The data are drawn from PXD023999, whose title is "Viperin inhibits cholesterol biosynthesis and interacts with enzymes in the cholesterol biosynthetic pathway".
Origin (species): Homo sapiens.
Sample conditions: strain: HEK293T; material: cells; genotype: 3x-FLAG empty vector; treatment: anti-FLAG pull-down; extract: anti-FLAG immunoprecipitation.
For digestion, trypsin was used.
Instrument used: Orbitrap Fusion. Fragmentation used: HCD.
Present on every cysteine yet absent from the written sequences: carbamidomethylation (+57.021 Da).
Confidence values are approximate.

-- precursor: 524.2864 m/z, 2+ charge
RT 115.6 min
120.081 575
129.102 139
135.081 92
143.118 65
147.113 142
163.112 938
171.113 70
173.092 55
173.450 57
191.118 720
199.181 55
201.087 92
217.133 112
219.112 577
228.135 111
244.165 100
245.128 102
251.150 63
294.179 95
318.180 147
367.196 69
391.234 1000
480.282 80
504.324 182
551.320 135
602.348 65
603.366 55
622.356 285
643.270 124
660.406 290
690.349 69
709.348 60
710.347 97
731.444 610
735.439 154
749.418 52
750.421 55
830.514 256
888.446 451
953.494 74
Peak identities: imm. F 120.081 | y1-H2O 129.102 | y1 147.113 | y2 244.165 | y3 391.234
Candidate: KKMDPGFPK
Match probability: 0.45
Alternative assignments: none
Probably co-isolated: EALLAALGYK/2 at m/z 524.81, with b2 201.087 | y3 367.196 | y4 480.282 | y5 551.320 | y6 622.356 | y7 735.439